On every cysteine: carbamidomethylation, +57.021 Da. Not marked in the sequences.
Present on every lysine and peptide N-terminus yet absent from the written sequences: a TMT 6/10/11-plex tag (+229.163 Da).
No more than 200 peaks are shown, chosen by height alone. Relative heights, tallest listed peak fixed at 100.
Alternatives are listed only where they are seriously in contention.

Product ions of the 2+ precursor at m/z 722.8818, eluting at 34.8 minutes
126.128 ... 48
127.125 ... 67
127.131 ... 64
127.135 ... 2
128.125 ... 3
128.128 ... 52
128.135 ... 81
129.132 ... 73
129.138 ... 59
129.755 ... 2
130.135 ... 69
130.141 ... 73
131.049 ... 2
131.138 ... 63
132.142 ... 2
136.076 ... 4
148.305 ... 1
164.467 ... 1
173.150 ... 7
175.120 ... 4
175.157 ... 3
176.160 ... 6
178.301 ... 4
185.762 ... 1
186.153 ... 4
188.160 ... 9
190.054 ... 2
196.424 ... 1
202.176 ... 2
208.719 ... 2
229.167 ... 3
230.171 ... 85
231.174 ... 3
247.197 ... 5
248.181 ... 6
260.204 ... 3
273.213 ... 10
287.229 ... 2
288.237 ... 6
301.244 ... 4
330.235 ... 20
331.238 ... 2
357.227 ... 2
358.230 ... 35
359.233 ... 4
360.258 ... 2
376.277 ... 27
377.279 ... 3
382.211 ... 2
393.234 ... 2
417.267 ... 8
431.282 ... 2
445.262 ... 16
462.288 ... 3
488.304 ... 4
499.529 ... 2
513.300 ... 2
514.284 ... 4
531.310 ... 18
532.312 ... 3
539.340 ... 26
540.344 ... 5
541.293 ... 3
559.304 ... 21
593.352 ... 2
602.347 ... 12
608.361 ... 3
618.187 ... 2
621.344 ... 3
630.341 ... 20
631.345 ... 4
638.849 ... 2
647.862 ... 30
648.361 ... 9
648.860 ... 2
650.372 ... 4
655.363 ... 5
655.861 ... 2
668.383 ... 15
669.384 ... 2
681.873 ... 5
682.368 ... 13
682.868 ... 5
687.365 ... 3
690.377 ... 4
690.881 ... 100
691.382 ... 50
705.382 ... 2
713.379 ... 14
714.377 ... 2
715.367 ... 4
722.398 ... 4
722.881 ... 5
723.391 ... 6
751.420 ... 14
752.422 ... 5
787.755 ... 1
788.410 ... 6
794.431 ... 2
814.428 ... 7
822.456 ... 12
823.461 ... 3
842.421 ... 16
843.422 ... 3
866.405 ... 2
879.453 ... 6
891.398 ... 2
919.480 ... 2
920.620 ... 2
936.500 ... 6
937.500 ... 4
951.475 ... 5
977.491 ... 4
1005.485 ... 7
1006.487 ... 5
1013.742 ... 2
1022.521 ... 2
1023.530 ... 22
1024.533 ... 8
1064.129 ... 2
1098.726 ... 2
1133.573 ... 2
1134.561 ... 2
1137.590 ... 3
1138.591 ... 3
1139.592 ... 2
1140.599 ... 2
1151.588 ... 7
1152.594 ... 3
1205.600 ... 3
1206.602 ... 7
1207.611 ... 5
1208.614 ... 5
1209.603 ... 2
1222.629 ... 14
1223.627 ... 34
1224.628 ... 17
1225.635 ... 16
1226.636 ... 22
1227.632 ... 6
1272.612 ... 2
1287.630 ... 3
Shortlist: {"QSNAM(+15.99)EYK": "near certain"}
Formula: C56[13C]8H103N13[15N]2O20S
Calculated mass: 1443.7434 Da
Bond coverage: 7 of 7
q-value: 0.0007
Protein's organism: Mus musculus
Fragment annotation:
* 376.277 = y(1)
* 539.340 = y(2)
* 668.383 = y(3)
* 358.230 = b(1)
* 445.262 = b(2)
* 559.304 = b(3)
* 630.341 = b(4)
* 650.372 = y(3)-H2O
* 751.420 = y(4)-CH4SO
* 822.456 = y(5)-CH4SO
* 936.500 = y(6)-CH4SO
* 1023.530 = y(7)-CH4SO
* 541.293 = b(3)-H2O
* 713.379 = b(5)-CH4SO
* 842.421 = b(6)-CH4SO
* 1005.485 = b(7)-CH4SO
* 330.235 = a(1)
* 417.267 = a(2)
* 531.310 = a(3)
* 602.347 = a(4)
* 690.881 = p-CH4SO++
* 722.881 = p++
* 136.076 = Y immonium
* 230.171 = tag ion
* 126.128 = reporter
* 127.125 = reporter
* 127.131 = reporter
* 127.135 = reporter
* 128.125 = reporter
* 128.128 = reporter
* 128.135 = reporter
* 129.132 = reporter
* 129.138 = reporter
* 130.135 = reporter
* 130.141 = reporter
* 131.138 = reporter
* 132.142 = reporter 13C
* 231.174 = tag ion 13C
* 331.238 = a(1) 13C
* 359.233 = b(1) 13C
* 377.279 = y(1) 13C
* 532.312 = a(3) 13C
* 540.344 = y(2) 13C
* 631.345 = b(4) 13C
* 669.384 = y(3) 13C
* 691.382 = p-CH4SO++ 13C
* 714.377 = b(5)-CH4SO 13C
* 752.422 = y(4)-CH4SO 13C
* 823.461 = y(5)-CH4SO 13C
* 843.422 = b(6)-CH4SO 13C
* 937.500 = y(6)-CH4SO 13C
* 1006.487 = b(7)-CH4SO 13C
* 1024.533 = y(7)-CH4SO 13C

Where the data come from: Sample from Mus musculus. Conditions of this sample: material: spinal cord, Triton X-100 insoluble fraction; extract: 0.5% Triton X-100 insoluble fraction. Proteins were digested with trypsin. The measurements were made on Orbitrap Fusion Lumos.